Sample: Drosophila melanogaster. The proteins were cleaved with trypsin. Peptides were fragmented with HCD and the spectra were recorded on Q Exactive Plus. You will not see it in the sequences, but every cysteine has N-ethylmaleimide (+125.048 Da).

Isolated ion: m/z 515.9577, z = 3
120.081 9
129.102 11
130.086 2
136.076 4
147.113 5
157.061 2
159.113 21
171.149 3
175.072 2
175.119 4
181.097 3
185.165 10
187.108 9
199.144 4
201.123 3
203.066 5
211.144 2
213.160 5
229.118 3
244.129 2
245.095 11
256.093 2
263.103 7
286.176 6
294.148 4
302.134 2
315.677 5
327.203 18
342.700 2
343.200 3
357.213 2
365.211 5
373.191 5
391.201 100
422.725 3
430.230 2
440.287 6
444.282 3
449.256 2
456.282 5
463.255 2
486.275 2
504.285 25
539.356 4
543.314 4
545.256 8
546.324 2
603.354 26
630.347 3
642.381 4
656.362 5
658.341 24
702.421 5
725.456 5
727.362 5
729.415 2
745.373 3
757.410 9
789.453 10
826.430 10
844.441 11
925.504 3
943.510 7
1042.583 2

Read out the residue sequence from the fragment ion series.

A precursor at m/z 515.9577 with charge 3+ means a neutral mass of 1544.851 Da.

y series, C-terminal end first, starting from the mass of water plus a proton (19.018):
y1 147.113: +128.095 = K
y2 294.148: +147.035 = M(+15.99)
y3 391.201: +97.053 = P
y4 504.285: +113.084 = L/I
y5 603.354: +99.069 = V
y6 702.421: +99.067 = V
y7 789.453: +87.032 = S
The last y ion falls 756.41 short of MH+, which corresponds to unidentified residues

The b ions, taken from the N-terminus, build up from a proton (1.007):
b2 203.066: +202.059 = maybe A + M, or D + S; order not shown
b3 302.134: +99.068 = V
b4 430.230: +128.096 = K
b5 545.256: +115.026 = D
b6 658.341: +113.085 = L/I
b7 757.410: +99.069 = V
b8 844.441: +87.031 = S
b9 943.510: +99.069 = V
b10 1042.583: +99.073 = V

The steps fix [202.059 Da]VKDLVSVVLPM[Oxidation]K, where a mass stands for residues that they leave open. L stands for leucine or isoleucine, which have the same mass.

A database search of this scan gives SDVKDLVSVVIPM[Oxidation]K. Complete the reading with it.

202.059: SD, 202.059 by calculation
Peptide mass: 1544.848 Da (calculated).

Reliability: very high
Fragment matches: 129.102 y1-18, 130.086 y1-17, 147.113 y1, 159.113 int(VS-28), 171.149 int(VV-28), 175.072 a2, 185.165 int(LV-28), 187.108 int(VS), 199.144 int(VV), 201.123 int(DL-28), 203.066 b2, 211.144 int(IP), 213.160 int(LV), 229.118 int(DL), 244.129 y4-17^2, 245.095 int(PM[Oxidation]), 286.176 int(VSV), 294.148 y2, 302.134 b3, 327.203 y3-64, 343.200 y6-17^2, 357.213 int(KDL), 373.191 y3-18, 391.201 y3, 422.725 b8^2, 430.230 b4, 440.287 y4-64, 456.282 int(VKDL), 463.255 b9-18^2, 486.275 y4-18, 504.285 y4, 539.356 y5-64, 545.256 b5, 603.354 y5, 630.347 a6, 658.341 b6, 702.421 y6, 725.456 y7-64, 729.415 a7, 757.410 b7, 789.453 y7, 826.430 b8-18, 844.441 b8, 925.504 b9-18, 943.510 b9, 1042.583 b10